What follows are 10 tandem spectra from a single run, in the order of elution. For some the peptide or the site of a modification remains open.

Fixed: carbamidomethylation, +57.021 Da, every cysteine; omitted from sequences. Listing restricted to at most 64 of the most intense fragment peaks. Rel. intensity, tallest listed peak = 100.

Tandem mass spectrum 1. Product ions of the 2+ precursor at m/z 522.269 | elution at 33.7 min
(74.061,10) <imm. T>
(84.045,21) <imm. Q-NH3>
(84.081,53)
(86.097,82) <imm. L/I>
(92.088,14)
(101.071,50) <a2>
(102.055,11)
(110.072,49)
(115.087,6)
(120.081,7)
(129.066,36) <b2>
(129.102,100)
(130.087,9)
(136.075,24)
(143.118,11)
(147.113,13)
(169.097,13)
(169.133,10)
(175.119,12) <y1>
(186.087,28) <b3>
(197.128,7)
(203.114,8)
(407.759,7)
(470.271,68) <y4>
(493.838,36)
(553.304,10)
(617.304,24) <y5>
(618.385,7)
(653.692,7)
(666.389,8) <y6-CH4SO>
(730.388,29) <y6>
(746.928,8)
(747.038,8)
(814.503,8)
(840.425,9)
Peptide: GAGQIM[Oxidation]PPTR - fairly confident, 90%
Formula: C43H74N14O14S | Neutral mass: 1042.523 Da

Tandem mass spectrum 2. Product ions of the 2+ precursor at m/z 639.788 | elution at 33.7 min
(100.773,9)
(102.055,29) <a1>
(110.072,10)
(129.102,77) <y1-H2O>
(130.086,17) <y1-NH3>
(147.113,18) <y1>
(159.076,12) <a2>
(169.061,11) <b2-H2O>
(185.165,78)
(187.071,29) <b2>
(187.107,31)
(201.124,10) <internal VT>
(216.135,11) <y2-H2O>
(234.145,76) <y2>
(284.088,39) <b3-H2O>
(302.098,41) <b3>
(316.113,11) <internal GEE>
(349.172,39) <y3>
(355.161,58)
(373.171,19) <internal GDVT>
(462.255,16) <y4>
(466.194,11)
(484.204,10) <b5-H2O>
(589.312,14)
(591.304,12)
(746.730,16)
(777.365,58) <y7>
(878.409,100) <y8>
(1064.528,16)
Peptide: EGDVTGEEIDSK - confident, 99%
Formula: C51H83N13O25 | Neutral mass: 1277.561 Da

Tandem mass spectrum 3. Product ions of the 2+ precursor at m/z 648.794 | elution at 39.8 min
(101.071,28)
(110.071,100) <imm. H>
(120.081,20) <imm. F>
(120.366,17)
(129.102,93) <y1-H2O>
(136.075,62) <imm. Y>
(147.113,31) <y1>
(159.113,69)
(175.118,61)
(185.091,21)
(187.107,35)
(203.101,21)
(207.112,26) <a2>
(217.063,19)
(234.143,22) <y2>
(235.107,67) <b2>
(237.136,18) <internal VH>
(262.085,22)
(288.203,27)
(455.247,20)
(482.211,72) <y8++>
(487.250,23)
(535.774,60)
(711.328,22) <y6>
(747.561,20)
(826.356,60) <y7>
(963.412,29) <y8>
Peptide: YAVHDSEFNSK - confident, 99%
Formula: C57H81N15O20 | Neutral mass: 1295.573 Da

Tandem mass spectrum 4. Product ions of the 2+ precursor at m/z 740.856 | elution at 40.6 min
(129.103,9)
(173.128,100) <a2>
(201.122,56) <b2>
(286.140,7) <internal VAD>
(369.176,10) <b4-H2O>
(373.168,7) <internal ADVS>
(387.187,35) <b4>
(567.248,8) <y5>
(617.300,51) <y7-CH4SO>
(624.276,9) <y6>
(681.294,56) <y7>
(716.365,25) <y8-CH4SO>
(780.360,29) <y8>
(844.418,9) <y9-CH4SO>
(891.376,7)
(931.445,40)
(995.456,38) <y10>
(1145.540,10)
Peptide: TVADVSQVGGGSTM[Oxidation]R - confident, 99%
Formula: C58H101N19O24S | Neutral mass: 1479.697 Da

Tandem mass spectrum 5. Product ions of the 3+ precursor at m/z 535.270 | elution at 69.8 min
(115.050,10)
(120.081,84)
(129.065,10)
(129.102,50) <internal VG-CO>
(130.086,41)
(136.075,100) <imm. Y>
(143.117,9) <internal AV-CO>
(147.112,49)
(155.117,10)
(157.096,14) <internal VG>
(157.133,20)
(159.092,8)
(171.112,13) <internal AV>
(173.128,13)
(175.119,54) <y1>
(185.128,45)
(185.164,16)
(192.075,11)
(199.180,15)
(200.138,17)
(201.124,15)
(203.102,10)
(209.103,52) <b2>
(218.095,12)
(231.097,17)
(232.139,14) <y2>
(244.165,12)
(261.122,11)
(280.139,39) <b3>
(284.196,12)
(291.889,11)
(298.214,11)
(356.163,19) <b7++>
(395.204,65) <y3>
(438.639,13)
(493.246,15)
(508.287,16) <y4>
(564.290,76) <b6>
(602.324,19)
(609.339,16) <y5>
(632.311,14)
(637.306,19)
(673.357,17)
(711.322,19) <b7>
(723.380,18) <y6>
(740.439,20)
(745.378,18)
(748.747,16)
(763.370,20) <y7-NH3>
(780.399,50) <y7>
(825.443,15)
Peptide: AHAVGQM[Oxidation]LGNTLYGR - confident, 99%
Formula: C68H110N22O21S | Neutral mass: 1602.788 Da

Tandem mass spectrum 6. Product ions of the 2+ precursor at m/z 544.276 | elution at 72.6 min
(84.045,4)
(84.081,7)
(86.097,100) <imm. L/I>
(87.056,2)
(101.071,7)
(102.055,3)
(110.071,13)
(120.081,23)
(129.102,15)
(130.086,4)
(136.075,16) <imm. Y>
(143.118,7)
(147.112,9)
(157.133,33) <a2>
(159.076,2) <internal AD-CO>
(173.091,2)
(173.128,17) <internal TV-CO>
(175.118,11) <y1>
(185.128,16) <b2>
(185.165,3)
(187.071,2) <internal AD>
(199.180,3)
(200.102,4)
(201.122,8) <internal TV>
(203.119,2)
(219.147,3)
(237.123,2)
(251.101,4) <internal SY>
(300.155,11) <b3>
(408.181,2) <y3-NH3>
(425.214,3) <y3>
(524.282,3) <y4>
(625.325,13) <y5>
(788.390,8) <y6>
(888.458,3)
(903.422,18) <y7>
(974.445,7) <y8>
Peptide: LADYTVSYR - confident, 99%
Formula: C49H74N12O16 | Neutral mass: 1086.537 Da

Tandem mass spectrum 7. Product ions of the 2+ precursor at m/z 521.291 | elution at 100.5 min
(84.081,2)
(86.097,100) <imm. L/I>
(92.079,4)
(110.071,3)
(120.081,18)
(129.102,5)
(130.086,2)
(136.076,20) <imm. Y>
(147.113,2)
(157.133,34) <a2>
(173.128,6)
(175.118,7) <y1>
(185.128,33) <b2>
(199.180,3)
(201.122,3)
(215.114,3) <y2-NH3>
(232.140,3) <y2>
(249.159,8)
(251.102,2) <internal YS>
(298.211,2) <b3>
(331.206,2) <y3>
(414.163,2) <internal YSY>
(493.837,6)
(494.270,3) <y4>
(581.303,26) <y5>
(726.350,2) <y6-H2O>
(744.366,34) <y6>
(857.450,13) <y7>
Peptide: ALIYSYVGR - confident, 99%
Formula: C49H76N12O13 | Neutral mass: 1040.567 Da

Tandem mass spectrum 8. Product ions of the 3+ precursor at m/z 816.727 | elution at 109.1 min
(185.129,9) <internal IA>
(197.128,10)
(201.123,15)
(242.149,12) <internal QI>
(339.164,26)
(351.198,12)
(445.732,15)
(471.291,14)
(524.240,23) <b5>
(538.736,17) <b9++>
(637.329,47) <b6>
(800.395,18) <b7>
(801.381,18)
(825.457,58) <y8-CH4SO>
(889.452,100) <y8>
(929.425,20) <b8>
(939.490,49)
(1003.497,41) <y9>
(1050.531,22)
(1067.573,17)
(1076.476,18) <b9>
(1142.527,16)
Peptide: DGHTLLYEM[Oxidation]QIQNPTANM[Oxidation]IAR - fairly confident, 90%
Formula: C103H166N30O35S2 | Neutral mass: 2447.159 Da

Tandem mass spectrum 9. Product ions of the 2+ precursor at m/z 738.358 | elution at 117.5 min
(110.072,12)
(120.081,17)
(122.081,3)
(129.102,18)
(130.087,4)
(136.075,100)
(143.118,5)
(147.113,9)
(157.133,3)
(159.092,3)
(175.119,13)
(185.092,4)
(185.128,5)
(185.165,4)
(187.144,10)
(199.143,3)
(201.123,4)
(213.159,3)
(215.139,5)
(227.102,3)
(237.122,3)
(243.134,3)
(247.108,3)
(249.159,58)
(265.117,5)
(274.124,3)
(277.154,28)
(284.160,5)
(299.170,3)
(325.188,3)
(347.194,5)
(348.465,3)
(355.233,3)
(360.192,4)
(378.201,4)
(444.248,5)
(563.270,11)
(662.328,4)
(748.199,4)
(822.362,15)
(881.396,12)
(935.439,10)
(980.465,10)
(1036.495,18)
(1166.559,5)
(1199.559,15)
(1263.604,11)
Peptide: unknown
Neutral mass: 1474.701 Da

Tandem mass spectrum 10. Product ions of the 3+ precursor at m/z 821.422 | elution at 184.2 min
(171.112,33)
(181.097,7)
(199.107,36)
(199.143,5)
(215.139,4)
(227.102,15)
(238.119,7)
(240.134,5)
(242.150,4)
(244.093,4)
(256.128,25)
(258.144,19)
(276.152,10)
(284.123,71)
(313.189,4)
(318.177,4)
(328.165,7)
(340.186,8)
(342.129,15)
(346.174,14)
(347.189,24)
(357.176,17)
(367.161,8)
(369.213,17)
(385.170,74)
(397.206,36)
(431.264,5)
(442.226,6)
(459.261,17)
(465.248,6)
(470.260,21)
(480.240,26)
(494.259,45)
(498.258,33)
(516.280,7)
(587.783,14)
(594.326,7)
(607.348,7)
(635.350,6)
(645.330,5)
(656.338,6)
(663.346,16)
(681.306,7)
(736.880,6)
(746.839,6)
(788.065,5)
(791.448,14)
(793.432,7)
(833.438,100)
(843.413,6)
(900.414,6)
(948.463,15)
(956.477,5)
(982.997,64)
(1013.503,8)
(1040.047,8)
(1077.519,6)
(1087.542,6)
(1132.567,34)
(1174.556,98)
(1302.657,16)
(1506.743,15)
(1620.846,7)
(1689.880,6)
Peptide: unassigned
Neutral mass: 2461.244 Da

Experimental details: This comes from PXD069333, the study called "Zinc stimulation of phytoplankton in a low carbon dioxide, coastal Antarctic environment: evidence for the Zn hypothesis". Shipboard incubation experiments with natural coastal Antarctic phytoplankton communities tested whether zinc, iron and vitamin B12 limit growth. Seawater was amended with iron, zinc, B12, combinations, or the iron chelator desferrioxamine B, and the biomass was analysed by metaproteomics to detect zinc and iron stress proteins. Recorded for this sample: organism: marine phytoplankton community (marine metagenome); material: seawater particulate biomass on GFF filter; setting: coastal Antarctic surface ocean, shipboard incubation; treatment: zinc. Peptides were produced with trypsin as the protease. For these measurements the instrument was Orbitrap Fusion.